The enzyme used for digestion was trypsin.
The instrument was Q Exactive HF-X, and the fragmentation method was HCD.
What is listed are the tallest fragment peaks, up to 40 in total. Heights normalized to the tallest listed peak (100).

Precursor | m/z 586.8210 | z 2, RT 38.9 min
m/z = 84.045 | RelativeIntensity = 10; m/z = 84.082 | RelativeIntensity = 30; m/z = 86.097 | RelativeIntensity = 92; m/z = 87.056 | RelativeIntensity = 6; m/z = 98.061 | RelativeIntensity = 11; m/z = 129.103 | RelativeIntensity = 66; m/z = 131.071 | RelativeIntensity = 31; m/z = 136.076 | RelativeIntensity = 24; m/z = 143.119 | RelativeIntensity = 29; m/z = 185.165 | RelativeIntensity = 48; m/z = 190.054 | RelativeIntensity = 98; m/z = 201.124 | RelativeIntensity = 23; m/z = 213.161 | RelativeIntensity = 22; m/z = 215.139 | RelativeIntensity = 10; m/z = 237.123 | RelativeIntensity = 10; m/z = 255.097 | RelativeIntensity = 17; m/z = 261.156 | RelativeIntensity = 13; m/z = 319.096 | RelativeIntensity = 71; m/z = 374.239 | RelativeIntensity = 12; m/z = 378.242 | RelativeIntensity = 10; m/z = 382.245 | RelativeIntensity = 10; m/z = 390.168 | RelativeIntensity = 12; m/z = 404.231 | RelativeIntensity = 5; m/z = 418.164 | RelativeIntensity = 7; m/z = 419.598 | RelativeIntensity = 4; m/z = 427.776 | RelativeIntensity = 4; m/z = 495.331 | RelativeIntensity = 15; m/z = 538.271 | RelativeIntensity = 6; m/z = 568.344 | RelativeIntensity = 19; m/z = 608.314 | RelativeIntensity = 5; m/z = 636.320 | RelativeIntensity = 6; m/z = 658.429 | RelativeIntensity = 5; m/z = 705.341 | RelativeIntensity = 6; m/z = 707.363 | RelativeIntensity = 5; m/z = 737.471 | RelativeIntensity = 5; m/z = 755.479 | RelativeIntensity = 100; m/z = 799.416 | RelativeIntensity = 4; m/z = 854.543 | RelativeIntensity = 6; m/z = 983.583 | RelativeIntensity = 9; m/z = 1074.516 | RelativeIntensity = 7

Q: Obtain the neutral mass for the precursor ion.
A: From (m/z − 1.00728) × 2 we get 1171.627 Da.

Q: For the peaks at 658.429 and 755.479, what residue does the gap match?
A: Taking the difference yields 97.050, in agreement with proline (P), residue mass 97.053.

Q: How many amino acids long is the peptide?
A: It has 11 residues.

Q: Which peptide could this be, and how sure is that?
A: (ac)-M(ox)EVPGKVIGGK
Chance of being right: 0.99

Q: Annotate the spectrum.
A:
- y8, 755.479
- b1, 190.054
- immonium L/I, 86.097
- b2, 319.096
- y1-H2O, 129.103
- internal VI-CO, 185.165
- immonium K-NH3, 84.082
- internal VI, 213.161
- b2-CH4SO, 255.097
- internal PGKVI, 495.331
- y3, 261.156
- y4, 374.239
- a3, 390.168
- immonium E-H2O, 84.045
- internal VPGK, 382.245
- y8^2, 378.242
- y10, 983.583
- b3, 418.164
- y9, 854.543
- y7, 658.429
- y9^2, 427.776